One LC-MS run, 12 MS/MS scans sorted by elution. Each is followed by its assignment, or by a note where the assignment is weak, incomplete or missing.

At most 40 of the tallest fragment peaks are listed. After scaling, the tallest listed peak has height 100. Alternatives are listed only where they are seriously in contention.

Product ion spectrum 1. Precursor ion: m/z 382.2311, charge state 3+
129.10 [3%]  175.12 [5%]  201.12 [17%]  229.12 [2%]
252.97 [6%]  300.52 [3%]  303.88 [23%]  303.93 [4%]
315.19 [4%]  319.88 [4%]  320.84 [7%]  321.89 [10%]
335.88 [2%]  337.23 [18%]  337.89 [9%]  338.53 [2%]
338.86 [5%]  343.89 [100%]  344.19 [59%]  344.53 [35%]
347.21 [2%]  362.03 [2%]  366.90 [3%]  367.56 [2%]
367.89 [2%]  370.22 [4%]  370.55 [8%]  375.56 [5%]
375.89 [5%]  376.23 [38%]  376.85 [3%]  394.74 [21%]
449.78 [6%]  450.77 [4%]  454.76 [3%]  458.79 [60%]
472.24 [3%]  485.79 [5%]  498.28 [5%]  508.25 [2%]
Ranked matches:
- DLKDRTIKR (prob. 0.99)
Modified residues: none
Precursor error: -0.8 ppm
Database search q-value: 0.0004
Fragment annotation: 175.12: y1, 201.12: a2, 229.12: b2, 337.23: y5^2, 343.89: y8^3, 376.23: parent-18^3, 394.74: y6^2, 449.78: y7-18^2, 458.79: y7^2, 472.24: b4, 485.79: b8^2

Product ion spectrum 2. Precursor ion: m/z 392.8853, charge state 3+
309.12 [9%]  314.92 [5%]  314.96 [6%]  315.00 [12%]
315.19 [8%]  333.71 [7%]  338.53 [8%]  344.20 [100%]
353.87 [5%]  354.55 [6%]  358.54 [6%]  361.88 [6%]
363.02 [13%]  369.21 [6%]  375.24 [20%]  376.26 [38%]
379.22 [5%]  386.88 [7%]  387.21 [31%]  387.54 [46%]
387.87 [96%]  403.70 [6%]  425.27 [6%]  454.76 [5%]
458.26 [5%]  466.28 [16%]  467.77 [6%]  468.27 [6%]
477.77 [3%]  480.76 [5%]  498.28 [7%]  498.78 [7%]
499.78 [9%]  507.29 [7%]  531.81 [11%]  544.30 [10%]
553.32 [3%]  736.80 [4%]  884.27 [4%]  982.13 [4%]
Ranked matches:
- NMKHIQIHR (prob. 0.90)
Modified residues: none
Precursor error: -0.4 ppm
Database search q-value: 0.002
Fragment annotation: 333.71: y5^2, 386.88: parent-18^3, 387.21: parent-17^3, 425.27: y3, 466.28: y7^2, 531.81: y8^2, 553.32: y4

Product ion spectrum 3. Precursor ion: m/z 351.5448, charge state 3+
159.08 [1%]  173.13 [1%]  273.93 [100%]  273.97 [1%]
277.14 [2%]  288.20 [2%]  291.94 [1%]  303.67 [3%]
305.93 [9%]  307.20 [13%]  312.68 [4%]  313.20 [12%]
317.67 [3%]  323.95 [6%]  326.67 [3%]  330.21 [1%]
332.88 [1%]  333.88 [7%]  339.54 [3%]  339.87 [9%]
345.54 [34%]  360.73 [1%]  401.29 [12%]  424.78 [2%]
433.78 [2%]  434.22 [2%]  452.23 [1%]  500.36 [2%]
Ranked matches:
- DAKHTVILR (prob. 0.99)
Modified residues: none
Precursor error: -1.2 ppm
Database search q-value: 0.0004
Fragment annotation: 159.08: a2, 277.14: b5^2, 288.20: y2, 313.20: y8^3, 317.67: b6-18^2, 326.67: b6^2, 345.54: parent-18^3, 360.73: y6-18^2, 401.29: y3, 424.78: y7-18^2, 433.78: y7^2, 434.22: b4-18, 452.23: b4, 500.36: y4

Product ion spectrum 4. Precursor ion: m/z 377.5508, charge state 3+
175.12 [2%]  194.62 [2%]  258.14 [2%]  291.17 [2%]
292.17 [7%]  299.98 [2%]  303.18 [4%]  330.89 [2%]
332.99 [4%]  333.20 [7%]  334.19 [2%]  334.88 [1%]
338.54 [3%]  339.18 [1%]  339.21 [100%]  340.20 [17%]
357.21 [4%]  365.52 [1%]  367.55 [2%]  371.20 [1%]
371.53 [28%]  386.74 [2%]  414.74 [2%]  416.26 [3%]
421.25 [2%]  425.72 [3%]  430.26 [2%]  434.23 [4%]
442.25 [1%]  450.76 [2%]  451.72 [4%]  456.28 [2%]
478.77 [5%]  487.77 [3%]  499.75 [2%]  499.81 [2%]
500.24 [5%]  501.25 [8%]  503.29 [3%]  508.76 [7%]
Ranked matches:
- DSRRLSIQR (prob. 0.90)
Modified residues: none
Precursor error: -0.9 ppm
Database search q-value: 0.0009
Fragment annotation: 175.12: y1, 258.14: b4^2, 303.18: y2, 339.21: y8^3, 386.74: y6^2, 414.74: b7^2, 416.26: y3, 456.28: y7-17^2, 478.77: b8^2, 503.29: y4

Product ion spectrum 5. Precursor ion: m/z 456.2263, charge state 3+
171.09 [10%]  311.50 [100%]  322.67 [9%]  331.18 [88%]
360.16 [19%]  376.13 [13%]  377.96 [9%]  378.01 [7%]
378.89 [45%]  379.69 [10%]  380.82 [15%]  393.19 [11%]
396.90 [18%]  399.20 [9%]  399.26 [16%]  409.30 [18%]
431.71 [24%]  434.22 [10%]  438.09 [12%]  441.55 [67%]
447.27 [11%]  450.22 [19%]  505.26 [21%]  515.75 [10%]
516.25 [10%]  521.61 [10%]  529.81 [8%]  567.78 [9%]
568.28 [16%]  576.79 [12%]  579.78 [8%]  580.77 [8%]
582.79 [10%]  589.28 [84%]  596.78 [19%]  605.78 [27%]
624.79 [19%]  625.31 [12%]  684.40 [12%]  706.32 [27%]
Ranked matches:
- TAFDRDRAMQR (prob. 0.90)
Modified residues: none
Precursor error: -0.1 ppm
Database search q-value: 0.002
Fragment annotation: 322.67: y5-17^2, 331.18: y5^2, 379.69: y6-18^2, 431.71: b7^2, 434.22: y3, 505.26: y4, 515.75: y8-17^2, 516.25: y8-17^2 iso1, 589.28: y9-17^2, 596.78: b10^2, 706.32: b6

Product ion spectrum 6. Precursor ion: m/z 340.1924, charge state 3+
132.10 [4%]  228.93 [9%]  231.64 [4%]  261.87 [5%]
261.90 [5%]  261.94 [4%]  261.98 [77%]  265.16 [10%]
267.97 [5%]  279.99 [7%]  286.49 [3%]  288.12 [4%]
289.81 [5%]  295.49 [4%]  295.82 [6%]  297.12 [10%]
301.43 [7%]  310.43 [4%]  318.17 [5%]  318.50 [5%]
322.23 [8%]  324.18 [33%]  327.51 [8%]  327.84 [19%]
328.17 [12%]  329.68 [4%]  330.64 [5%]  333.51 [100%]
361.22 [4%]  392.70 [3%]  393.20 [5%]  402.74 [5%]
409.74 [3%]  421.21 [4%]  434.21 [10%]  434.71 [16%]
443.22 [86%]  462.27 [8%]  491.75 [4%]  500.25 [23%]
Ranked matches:
- DVRSVTSVR (prob. 0.90)
Modified residues: none
Precursor error: -1.3 ppm
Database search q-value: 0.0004
Fragment annotation: 231.64: y4^2, 329.68: b6^2, 361.22: y3, 402.74: y7^2, 462.27: y4

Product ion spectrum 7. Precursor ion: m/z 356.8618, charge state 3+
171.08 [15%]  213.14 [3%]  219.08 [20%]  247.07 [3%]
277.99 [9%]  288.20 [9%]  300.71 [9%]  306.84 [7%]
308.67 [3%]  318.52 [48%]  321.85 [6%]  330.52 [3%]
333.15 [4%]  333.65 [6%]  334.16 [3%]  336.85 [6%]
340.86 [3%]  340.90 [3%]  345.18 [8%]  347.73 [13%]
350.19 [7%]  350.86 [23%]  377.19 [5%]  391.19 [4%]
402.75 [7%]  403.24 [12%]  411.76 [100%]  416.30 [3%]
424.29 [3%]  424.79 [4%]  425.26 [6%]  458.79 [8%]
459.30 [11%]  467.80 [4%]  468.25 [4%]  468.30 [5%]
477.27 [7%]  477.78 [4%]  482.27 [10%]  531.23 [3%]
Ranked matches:
- DMQRIHLR (prob. 0.99)
Modified residues: none
Precursor error: -2.1 ppm
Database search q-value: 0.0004
Fragment annotation: 213.14: y3^2, 219.08: a2, 247.07: b2, 288.20: y2, 318.52: y7^3, 347.73: y5^2, 350.86: parent-18^3, 391.19: b6^2, 403.24: y6-17^2, 411.76: y6^2, 425.26: y3, 477.27: y7^2, 531.23: b4

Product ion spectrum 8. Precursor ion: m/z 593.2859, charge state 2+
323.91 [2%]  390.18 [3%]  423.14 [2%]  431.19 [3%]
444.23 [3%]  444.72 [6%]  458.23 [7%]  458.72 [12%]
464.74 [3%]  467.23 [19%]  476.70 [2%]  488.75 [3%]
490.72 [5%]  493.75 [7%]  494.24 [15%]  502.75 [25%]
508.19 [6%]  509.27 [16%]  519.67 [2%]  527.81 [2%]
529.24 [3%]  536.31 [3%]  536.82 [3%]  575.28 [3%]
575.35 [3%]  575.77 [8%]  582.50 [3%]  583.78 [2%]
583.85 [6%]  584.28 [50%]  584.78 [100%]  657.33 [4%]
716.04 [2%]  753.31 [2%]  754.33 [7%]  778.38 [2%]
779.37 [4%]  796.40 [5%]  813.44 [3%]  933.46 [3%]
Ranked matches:
- QEDRPGLHAY (prob. 0.99)
Modified residues: none
Precursor error: -0.2 ppm
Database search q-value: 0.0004
Fragment annotation: 390.18: y3, 458.23: b8-18^2, 458.72: b8-17^2, 464.74: y8^2, 467.23: b8^2, 493.75: b9-18^2, 494.24: b9-17^2, 502.75: b9^2, 529.24: b4, 584.28: parent-18^2, 584.78: parent-17^2, 657.33: y6, 778.38: b7-18, 779.37: b7-17, 796.40: b7, 813.44: y7, 933.46: b8

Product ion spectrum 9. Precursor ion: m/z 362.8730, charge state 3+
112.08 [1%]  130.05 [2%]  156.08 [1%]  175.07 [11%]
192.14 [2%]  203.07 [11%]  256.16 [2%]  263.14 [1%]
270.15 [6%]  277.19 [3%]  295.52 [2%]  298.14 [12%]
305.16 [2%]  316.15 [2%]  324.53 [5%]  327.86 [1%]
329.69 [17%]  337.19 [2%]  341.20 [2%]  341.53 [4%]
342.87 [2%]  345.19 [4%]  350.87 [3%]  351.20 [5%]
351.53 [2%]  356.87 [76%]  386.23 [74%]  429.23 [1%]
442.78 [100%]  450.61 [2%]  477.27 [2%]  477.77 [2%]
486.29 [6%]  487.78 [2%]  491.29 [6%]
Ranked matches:
- DSLLFAHKR (prob. 0.99)
Modified residues: none
Precursor error: -0.9 ppm
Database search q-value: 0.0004
Fragment annotation: 175.07: a2, 203.07: b2, 256.16: y4^2, 295.52: y7^3, 298.14: b3-18, 316.15: b3, 324.53: y8^3, 329.69: y5^2, 356.87: parent-18^3, 386.23: y6^2, 429.23: b4, 442.78: y7^2, 486.29: y8^2

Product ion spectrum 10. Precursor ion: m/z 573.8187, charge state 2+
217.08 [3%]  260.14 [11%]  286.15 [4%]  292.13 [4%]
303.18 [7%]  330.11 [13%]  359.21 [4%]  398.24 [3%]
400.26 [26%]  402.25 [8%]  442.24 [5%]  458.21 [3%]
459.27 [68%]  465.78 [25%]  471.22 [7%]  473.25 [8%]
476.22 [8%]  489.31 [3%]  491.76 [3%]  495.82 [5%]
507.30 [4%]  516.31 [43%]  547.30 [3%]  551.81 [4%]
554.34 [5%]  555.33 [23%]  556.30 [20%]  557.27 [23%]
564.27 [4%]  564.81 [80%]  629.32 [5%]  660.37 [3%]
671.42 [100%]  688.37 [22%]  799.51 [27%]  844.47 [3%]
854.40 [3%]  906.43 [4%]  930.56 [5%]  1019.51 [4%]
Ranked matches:
- DTMKVLGVQR (prob. 0.99)
Modified residues: none
Precursor error: +0.1 ppm
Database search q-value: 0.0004
Fragment annotation: 217.08: b2, 260.14: internal-MK, 286.15: y2-17, 303.18: y2, 330.11: b3-18, 359.21: internal-MKV, 398.24: internal-LGVQ, 400.26: y7^2, 402.25: y3, 442.24: y4-17, 458.21: b4-18, 459.27: y4, 465.78: y8^2, 476.22: b4, 507.30: y9-18^2, 516.31: y9^2, 555.33: y5-17, 557.27: b5-18, 564.81: parent-18^2, 660.37: a6, 671.42: y6, 688.37: b6, 799.51: y7, 844.47: b8, 930.56: y8

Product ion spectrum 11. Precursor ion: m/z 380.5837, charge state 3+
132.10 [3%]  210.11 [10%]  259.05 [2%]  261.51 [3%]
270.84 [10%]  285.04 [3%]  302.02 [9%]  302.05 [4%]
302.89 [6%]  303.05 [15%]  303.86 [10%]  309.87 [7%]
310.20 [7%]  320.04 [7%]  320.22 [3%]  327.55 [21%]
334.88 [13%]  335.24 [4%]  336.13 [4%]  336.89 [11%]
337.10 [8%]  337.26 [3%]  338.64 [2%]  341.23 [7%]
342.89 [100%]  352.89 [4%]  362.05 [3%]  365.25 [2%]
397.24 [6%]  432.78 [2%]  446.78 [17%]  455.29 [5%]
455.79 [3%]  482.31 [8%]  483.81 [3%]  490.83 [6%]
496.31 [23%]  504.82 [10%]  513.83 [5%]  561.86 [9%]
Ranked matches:
- VRRLREVVL (prob. 0.50)
- LDRRLRVVL (prob. 0.35)
More than one sequence is compatible with the scan.
Fragment annotation (first sequence): 132.10: y1, 341.23: b5^2, 397.24: b6-17^2, 446.78: b7-17^2, 455.29: b7^2, 496.31: b8-17^2, 504.82: b8^2

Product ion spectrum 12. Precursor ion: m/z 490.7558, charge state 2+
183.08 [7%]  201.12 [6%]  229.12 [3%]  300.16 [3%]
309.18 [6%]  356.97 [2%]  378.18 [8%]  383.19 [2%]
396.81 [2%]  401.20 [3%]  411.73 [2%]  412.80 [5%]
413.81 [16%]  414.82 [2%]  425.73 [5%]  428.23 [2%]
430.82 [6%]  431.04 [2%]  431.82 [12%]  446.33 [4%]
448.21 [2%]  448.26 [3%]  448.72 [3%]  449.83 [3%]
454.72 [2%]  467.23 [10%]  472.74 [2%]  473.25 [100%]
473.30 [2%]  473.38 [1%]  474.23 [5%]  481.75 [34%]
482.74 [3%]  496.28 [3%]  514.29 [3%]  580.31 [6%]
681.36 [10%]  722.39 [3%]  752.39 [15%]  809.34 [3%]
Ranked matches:
- DLATIYER (prob. 0.99)
Modified residues: none
Precursor error: -0.4 ppm
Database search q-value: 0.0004
Fragment annotation: 201.12: a2, 229.12: b2, 300.16: b3, 383.19: b4-18, 401.20: b4, 467.23: y3, 481.75: parent-18^2, 496.28: b5-18, 514.29: b5, 580.31: y4, 681.36: y5, 752.39: y6

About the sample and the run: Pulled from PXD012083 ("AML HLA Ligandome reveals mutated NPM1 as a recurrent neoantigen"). Sample origin: Homo sapiens. Recorded for this sample: material: peripheral blood mononuclear cells; clinical group: acute myeloid leukemia; extract: HLA-bound peptides (immunoprecipitation). The peptides were not produced by a protease digestion step. Spectra were acquired by CID fragmentation.